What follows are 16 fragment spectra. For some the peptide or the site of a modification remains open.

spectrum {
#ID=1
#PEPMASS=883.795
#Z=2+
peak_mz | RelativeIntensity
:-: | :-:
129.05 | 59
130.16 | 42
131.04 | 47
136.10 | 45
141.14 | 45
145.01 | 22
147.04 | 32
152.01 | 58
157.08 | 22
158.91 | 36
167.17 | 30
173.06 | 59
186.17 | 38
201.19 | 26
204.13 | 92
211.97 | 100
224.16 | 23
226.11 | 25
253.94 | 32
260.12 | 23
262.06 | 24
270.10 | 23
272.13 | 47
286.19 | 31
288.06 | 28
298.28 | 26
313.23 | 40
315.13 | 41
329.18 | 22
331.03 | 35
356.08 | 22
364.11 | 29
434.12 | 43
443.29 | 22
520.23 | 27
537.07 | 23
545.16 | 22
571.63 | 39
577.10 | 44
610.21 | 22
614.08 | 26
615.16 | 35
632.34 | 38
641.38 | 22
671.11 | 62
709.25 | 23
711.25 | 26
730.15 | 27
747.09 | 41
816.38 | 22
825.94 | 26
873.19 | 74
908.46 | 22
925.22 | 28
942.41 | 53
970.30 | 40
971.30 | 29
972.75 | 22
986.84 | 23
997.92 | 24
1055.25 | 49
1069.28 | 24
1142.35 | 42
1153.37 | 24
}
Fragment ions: 211.97: b3-18, 204.13: y2, 129.05: y1-18, 131.04: a2, 434.12: y4, 632.34: y6-98, 158.91: b2, 331.03: b4, 147.04: y1, 730.15: y6, 1069.28: y9, 545.16: y5-18
Candidate sequences:
1. ASATS[Phospho]LSGS[Phospho]DS[Phospho]ETEGK | less likely, 35%
2. ASATSLS[Phospho]GS[Phospho]DS[Phospho]ETEGK | less likely, 30%
3. AS[Phospho]ATSLSGS[Phospho]DS[Phospho]ETEGK | less likely, 10%
4. ASAT[Phospho]SLSGS[Phospho]DS[Phospho]ETEGK | less likely, 10%
The fragments leave the site open.
Taxon: Mus musculus

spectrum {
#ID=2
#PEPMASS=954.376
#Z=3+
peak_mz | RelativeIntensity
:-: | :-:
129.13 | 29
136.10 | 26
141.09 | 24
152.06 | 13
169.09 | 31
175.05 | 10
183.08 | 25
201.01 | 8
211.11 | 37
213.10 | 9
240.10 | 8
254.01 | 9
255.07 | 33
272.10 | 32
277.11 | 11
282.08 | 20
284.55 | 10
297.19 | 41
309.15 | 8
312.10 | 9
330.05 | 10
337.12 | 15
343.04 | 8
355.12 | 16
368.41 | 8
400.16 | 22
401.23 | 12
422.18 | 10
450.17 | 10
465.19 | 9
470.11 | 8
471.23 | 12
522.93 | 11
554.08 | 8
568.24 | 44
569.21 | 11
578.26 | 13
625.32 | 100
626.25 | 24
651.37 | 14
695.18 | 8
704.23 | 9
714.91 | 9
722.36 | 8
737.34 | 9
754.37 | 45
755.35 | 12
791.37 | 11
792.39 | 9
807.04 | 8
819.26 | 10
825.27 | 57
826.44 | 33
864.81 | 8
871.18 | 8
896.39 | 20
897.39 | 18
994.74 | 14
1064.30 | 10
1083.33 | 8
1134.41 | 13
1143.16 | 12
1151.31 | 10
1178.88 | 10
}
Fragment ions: 625.32: y7, 825.27: y9, 754.37: y8, 568.24: y6, 211.11: b2, 826.44: y9 isotope, 255.07: y2-17, 272.10: y2, 183.08: a2, 626.25: y7 isotope, 400.16: y4, 896.39: y10, 282.08: b3, 578.26: b6, 755.35: y8 isotope, 471.23: y5, 569.21: y6 isotope, 175.05: y1, 450.17: b5, 422.18: a5, 737.34: y8-17, 343.04: y3
Candidate sequences:
1. LPAPAKPEQDS[Phospho]DS[Phospho]DS[Phospho]EGAAEGPAGAPR via the M+1 peak | almost certain, 99%
Formula: C108H173N32O53P3; Calculated monoisotopic mass: 2859.1039 Da; Taxon: Mus musculus

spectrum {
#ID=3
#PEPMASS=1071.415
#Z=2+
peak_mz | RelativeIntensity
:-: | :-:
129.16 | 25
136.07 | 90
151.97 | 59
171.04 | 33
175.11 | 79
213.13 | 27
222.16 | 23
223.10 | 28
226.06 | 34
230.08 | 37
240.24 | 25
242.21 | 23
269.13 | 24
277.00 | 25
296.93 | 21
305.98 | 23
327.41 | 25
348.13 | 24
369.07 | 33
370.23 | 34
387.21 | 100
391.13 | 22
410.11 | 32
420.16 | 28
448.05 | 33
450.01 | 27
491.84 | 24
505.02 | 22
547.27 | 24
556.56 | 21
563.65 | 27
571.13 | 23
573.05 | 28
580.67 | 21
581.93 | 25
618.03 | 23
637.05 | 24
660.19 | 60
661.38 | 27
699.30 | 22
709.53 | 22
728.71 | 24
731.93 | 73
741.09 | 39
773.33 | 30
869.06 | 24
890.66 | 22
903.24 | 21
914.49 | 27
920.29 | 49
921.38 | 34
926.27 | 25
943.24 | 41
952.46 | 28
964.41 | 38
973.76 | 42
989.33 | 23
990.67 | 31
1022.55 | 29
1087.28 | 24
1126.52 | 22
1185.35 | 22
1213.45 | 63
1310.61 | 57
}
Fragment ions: 387.21: y3, 136.07: Y immonium, 175.11: y1, 1213.45: y11-98, 660.19: y6, 1310.61: y12-98, 920.29: y8, 921.38: y8 isotope, 448.05: b5-98, 773.33: y7, 1022.55: p-98(2+), 573.05: y5, 661.38: y6 isotope, 1087.28: y9, 989.33: y9-98, 699.30: y13-98(2+), 1126.52: y10-98, 391.13: b4-98
Candidate sequences:
1. ASYS[Phospho]GTSPSHS[Phospho]FISGEPDR | about even, 40%
2. AS[Phospho]YSGTSPSHS[Phospho]FISGEPDR | less likely, 35%
3. ASYSGTS[Phospho]PSHS[Phospho]FISGEPDR | less likely, 10%
4. ASYSGT[Phospho]SPSHS[Phospho]FISGEPDR | less likely, 10%
The fragments leave the site open.
Taxon: Mus musculus

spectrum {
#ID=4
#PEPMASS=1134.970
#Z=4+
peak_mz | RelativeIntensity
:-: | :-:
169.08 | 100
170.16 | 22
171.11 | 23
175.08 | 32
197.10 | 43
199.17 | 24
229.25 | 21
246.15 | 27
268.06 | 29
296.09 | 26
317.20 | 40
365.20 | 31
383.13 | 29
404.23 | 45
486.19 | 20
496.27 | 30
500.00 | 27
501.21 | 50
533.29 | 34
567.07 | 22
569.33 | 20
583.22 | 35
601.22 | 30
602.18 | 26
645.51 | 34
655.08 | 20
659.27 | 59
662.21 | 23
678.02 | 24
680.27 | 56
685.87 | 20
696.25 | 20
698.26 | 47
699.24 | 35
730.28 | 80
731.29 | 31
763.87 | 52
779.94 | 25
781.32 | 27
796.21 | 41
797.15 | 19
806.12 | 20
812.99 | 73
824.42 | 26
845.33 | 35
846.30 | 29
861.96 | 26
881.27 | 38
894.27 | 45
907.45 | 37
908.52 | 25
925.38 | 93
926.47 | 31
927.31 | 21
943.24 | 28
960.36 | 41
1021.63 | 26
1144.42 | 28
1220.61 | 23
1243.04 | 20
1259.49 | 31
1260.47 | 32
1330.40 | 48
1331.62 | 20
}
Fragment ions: none made
Candidate sequences: no reliable match

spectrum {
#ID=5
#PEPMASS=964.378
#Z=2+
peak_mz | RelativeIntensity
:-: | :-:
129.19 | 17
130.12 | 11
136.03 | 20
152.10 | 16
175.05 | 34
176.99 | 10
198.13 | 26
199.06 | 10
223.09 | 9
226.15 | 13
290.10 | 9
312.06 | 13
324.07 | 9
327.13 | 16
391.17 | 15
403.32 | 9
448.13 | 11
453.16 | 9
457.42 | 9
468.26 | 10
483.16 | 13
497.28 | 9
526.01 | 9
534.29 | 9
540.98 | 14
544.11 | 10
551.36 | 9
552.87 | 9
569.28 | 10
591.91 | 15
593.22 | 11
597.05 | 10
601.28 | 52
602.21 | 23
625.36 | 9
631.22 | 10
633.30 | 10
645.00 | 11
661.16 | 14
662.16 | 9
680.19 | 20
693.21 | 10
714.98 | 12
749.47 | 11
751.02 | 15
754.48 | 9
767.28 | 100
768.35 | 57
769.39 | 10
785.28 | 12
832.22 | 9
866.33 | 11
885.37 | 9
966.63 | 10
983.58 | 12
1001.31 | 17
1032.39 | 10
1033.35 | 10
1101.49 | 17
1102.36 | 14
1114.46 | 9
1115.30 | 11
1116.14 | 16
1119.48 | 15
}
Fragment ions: 767.28: y7-98, 601.28: y5, 175.05: y1, 866.33: b8-98 or y8-98, 290.10: y2, 403.32: y3
Candidate sequences:
1. TSSKES[Phospho]S[Phospho]PVPS[Phospho]PTLDR | less likely, 15%
2. T[Phospho]SS[Phospho]KESSPVPS[Phospho]PTLDR | less likely, 15%
3. T[Phospho]S[Phospho]SKESSPVPS[Phospho]PTLDR | less likely, 15%
4. TS[Phospho]S[Phospho]KESSPVPS[Phospho]PTLDR | less likely, 10%
The fragments leave the site open.

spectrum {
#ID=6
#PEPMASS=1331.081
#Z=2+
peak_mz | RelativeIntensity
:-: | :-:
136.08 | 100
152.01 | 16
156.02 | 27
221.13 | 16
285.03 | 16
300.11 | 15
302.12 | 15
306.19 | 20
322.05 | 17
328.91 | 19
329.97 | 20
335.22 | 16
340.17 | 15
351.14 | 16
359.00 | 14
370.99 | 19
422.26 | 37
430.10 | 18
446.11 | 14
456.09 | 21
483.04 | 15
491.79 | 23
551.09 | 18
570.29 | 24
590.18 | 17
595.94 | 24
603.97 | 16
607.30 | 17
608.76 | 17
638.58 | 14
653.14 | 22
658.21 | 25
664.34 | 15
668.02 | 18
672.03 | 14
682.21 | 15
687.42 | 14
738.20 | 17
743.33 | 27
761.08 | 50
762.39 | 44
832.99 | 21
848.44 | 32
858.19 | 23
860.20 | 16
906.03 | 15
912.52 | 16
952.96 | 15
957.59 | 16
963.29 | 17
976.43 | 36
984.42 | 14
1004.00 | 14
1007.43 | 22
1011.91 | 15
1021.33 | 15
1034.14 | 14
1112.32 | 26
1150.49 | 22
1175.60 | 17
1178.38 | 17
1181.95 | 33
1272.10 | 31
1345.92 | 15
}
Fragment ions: none made
Candidate sequences: no peptide assigned

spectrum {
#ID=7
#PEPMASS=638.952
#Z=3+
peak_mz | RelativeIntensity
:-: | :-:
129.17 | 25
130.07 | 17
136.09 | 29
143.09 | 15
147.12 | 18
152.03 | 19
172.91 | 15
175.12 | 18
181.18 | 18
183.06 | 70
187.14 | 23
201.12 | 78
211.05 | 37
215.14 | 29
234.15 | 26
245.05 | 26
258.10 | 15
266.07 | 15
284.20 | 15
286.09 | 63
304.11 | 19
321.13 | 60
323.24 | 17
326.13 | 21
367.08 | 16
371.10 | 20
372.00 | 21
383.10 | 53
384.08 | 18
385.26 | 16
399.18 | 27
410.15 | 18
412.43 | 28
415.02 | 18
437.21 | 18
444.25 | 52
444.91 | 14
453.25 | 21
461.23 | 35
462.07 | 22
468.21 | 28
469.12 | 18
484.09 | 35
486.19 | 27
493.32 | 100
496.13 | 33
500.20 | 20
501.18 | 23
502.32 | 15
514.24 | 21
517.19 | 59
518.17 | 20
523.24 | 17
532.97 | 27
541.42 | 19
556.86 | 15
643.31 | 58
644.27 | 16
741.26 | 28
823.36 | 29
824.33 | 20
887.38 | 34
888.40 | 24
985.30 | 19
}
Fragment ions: 493.32: y9(2+), 201.12: a2, 321.13: y3, 517.19: y5, 643.31: y7-98, 383.10: b4-18, 444.25: y9-98(2+), 211.05: b2-18 or y4(2+), 496.13: b5-18, 741.26: y7, 234.15: y2, 326.13: b3-18, 514.24: b5 or b10(2+), 518.17: y5 isotope, 500.20: y5-17, 985.30: y9, 304.11: y3-17, 147.12: y1, 384.08: b4-18 isotope, 644.27: y7-98 isotope
Candidate sequences:
1. EVDGLLTSDPM[Oxidation]GS[Phospho]PVSSK | almost certain, 99%
Formula: C76H128N19O34PS; Calculated monoisotopic mass: 1913.8329 Da; Taxon: Mus musculus

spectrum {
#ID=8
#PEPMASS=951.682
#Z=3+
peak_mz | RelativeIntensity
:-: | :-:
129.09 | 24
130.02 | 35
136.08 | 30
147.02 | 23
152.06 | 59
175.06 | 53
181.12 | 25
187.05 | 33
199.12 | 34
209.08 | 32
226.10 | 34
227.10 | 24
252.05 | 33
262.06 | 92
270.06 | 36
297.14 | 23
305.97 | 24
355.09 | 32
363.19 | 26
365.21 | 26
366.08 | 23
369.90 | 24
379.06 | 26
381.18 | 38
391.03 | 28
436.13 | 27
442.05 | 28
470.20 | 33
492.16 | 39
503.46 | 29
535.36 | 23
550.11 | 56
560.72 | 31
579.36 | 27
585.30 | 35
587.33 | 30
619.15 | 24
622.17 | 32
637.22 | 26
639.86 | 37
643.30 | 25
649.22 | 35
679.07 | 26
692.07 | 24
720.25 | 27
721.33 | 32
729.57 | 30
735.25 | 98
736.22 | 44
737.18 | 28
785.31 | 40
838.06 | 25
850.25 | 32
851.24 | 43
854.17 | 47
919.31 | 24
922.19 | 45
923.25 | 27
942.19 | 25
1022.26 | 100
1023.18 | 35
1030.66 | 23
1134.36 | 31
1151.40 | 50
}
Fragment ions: none made
Candidate sequences: unknown

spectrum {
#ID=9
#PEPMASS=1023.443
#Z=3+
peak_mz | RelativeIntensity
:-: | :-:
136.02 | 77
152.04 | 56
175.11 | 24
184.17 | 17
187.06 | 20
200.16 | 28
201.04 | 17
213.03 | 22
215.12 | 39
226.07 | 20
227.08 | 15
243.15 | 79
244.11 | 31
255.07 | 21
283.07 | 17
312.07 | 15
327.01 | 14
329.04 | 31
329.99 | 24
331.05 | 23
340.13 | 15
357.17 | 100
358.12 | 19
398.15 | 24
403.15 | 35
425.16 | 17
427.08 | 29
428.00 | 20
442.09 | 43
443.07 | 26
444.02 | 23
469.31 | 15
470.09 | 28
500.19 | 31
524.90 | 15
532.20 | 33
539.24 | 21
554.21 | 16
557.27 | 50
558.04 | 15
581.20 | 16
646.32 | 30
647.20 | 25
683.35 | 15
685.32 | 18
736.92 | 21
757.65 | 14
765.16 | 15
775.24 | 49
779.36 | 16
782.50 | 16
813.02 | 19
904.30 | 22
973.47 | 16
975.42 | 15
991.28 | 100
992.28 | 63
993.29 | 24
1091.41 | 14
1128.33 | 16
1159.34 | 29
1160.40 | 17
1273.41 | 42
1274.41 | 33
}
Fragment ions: none made
Candidate sequences: no reliable match

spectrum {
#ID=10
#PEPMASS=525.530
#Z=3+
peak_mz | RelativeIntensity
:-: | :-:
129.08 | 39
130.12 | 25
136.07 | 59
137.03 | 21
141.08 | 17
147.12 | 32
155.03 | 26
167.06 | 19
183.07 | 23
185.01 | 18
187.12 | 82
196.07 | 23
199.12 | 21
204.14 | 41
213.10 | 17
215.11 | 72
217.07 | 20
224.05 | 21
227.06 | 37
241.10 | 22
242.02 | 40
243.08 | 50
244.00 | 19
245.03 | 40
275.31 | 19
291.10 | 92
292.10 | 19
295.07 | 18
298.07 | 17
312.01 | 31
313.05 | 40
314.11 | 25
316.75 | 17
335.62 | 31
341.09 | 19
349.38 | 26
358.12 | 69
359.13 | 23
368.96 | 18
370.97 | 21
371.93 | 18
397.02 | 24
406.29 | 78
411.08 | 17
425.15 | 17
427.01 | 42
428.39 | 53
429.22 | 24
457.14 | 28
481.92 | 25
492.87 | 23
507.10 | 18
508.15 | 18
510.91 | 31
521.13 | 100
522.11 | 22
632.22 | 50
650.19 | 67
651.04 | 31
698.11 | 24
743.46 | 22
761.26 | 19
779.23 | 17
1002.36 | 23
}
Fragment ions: 521.13: y5, 291.10: y3, 406.29: y4, 215.11: a2, 358.12: b3, 650.19: y6, 243.08: b2, 204.14: y2, 129.08: y1-18, 147.12: y1, 651.04: y6 isotope, 457.14: b4, 492.87: p-98(3+), 359.13: b3 isotope, 522.11: y5 isotope, 761.26: y7-18, 779.23: y7
Candidate sequences:
1. IEDVGS[Phospho]DEEDDSGK | almost certain, 99%
Formula: C58H92N15O34P; Calculated monoisotopic mass: 1573.5669 Da; Taxon: Mus musculus

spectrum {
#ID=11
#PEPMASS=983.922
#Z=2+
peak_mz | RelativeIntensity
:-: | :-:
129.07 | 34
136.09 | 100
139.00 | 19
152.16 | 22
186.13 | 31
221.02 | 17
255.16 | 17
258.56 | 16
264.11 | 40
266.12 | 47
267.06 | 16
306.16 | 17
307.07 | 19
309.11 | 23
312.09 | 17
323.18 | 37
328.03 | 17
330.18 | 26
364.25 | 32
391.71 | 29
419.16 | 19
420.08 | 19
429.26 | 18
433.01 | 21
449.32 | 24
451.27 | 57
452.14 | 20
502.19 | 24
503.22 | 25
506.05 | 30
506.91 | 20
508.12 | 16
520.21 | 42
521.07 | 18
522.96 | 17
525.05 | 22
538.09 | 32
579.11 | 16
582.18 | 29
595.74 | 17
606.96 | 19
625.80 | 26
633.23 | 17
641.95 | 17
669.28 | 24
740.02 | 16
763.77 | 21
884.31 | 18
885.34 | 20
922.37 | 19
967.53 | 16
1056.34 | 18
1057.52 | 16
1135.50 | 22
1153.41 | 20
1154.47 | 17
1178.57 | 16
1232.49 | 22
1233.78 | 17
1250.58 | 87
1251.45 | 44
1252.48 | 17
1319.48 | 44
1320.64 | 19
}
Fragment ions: none made
Candidate sequences: unassigned

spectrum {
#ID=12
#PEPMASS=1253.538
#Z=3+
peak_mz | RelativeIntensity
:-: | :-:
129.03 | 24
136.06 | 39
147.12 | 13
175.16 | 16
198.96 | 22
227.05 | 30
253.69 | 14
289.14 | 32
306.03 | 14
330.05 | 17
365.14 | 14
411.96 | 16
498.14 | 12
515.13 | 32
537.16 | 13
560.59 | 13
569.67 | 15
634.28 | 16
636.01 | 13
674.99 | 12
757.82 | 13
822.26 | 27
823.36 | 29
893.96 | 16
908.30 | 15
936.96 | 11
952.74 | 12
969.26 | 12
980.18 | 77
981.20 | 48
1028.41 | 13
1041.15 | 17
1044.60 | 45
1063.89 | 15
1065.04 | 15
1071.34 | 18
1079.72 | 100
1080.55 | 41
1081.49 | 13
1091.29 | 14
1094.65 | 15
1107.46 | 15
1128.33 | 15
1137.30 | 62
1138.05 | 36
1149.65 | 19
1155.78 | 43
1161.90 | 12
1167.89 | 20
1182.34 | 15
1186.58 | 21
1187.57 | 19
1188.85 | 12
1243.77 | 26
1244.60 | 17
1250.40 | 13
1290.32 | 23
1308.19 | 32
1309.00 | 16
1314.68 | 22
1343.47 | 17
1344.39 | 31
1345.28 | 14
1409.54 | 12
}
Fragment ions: none made
Candidate sequences: no confident match

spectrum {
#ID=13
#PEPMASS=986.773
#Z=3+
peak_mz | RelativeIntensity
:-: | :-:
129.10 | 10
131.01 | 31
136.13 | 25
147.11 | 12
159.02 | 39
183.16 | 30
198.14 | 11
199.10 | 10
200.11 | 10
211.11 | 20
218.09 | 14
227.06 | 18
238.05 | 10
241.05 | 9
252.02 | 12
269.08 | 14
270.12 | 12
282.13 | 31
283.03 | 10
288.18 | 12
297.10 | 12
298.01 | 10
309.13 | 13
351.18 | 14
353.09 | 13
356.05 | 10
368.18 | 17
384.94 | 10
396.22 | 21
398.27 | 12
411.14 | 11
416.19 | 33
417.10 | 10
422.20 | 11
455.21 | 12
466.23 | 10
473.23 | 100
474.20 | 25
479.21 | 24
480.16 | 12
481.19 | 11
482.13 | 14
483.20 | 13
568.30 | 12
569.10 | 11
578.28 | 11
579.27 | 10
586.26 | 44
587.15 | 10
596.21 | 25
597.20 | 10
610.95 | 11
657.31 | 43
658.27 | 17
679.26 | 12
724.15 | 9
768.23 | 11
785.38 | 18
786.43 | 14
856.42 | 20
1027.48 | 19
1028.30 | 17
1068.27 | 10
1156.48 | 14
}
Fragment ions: 473.23: y5, 586.26: y6, 657.31: y7, 159.02: b2, 416.19: y4, 131.01: a2, 474.20: y5 isotope, 856.42: y9, 1027.48: y11, 785.38: y8, 658.27: y7 isotope, 218.09: y2, 1156.48: y12, 455.21: y5-18, 147.11: y1, 568.30: y6-18, 288.18: b3, 587.15: y6 isotope, 417.10: y4 isotope
Candidate sequences:
1. SAEPLANT[Phospho]VLAS[Phospho]ETEEEGNAQALGPTAK | about even, 55%
2. SAEPLANT[Phospho]VLASET[Phospho]EEEGNAQALGPTAK | less likely, 30%
3. SAEPLANTVLAS[Phospho]ET[Phospho]EEEGNAQALGPTAK | less likely, 10%
The fragments leave the site open.
Taxon: Mus musculus

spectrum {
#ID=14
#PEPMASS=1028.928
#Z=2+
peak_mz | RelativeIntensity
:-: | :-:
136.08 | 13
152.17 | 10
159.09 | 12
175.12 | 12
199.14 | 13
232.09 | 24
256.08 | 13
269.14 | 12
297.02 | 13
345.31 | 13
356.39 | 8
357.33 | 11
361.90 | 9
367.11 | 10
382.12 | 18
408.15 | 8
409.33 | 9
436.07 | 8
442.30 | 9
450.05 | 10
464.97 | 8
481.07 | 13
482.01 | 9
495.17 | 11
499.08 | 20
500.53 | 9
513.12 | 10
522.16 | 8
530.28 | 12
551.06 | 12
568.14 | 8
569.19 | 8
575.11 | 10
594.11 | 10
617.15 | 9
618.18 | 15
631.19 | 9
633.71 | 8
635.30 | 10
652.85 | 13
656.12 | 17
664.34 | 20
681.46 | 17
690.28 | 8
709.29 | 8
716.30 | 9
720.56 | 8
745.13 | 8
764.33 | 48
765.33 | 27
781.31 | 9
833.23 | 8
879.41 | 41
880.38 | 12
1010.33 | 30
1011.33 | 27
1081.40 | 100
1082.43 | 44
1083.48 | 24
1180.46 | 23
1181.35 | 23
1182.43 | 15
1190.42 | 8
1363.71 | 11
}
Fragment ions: 1081.40: y10, 764.33: y7, 1082.43: y10 isotope, 879.41: y8, 1010.33: y9, 765.33: y7 isotope, 232.09: y2, 1180.46: y11, 499.08: b5-98, 345.31: y3, 256.08: b3-98, 530.28: y5, 880.38: y8 isotope, 175.12: y1, 513.12: y5-17, 617.15: y6, 464.97: b4-18
Candidate sequences:
1. S[Phospho]VSENS[Phospho]LVAMDFSGQIGR | about even, 55%
2. SVS[Phospho]ENS[Phospho]LVAMDFSGQIGR | about even, 40%
3. S[Phospho]VS[Phospho]ENSLVAMDFSGQIGR | less likely, 5%
The fragments leave the site open.
Taxon: Mus musculus

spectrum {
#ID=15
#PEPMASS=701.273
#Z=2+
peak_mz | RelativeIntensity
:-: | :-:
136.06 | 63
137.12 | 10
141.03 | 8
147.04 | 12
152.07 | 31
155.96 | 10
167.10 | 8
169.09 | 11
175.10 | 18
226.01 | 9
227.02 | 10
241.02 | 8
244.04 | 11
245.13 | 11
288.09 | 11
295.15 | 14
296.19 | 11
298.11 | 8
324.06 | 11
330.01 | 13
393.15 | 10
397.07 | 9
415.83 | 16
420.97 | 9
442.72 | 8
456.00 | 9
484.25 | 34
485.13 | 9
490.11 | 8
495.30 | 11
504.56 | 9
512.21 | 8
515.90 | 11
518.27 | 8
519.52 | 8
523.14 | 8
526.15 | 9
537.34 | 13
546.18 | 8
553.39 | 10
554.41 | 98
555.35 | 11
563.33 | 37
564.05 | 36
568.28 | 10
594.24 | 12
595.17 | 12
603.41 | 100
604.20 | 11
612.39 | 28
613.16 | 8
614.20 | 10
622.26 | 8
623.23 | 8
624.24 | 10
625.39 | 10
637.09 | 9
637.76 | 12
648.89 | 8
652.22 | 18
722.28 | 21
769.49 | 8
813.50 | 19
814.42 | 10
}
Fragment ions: 136.06: Y immonium, 484.25: y4, 813.50: y7-98, 175.10: y1, 652.22: p-98(2+), 288.09: y2, 324.06: b2, 393.15: b3-98, 553.39: y5-98, 485.13: y4 isotope, 226.01: b2-98, 490.11: b4-98
Candidate sequences:
1. S[Phospho]RS[Phospho]PYS[Phospho]PVLR | highly likely, 95%
Formula: C51H87N16O24P3; Calculated monoisotopic mass: 1400.5292 Da; Taxon: Mus musculus

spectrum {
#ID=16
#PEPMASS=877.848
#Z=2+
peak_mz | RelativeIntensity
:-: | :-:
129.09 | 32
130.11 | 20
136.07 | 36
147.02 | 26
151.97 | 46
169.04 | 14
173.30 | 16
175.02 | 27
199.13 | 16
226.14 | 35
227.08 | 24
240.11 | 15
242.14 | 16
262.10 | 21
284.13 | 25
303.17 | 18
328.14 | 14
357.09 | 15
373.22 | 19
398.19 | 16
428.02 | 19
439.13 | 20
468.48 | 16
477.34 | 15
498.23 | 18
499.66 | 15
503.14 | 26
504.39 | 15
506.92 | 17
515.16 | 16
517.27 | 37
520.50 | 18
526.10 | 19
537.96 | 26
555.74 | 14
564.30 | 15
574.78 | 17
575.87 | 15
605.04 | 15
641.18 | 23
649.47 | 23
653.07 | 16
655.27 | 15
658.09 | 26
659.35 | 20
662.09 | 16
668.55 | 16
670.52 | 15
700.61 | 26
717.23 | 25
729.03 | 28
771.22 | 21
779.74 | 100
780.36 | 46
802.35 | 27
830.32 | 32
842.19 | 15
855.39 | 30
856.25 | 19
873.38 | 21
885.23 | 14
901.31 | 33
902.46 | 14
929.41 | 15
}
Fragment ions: none made
Candidate sequences: none found

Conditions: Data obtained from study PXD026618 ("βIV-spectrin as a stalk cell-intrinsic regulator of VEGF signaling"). The sample originates from Mus musculus. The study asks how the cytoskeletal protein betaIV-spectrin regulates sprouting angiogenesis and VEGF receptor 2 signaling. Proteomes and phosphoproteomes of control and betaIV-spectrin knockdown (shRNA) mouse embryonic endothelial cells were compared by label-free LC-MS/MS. MS/MS acquired on Orbitrap Fusion Lumos. The fragment scans are low resolution (about ±0.5 m/z).